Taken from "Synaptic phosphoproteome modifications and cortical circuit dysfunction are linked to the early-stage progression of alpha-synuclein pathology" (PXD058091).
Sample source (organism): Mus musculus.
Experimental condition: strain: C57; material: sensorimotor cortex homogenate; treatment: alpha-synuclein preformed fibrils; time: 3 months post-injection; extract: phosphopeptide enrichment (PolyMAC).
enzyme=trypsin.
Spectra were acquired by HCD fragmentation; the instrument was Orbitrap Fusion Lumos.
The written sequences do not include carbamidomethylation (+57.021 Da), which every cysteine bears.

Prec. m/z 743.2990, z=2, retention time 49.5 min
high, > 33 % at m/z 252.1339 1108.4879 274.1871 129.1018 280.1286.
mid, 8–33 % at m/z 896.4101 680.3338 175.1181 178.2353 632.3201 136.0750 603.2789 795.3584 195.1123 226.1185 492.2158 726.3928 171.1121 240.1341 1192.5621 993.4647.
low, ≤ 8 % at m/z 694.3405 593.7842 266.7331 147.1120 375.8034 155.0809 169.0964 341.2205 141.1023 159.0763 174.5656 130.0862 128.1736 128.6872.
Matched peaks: 175.12 is y1 +R, 274.19 is y2 +V, 680.33 is y6, 795.36 is y7 +D, 896.41 is y8 +T, 1108.49 is y10 +PD, 603.28 is y11++ +P, 280.13 is b3-H3PO4, 195.11 is int(PP)
First choice: [+42.0106]-AS[+79.9663]PPDTDGFSDVR
Estimated probability: 99%
Also possible: none in contention
Mods: acetylation on the N-terminus and phosphorylation on S2
Molecular formula: C59H89N16O27P
Monoisotopic mass: 1484.5821 Da
Error: +0.9 ppm
Bond coverage: 7 of 12
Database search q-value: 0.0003
Measured neutral mass: 1484.583 Da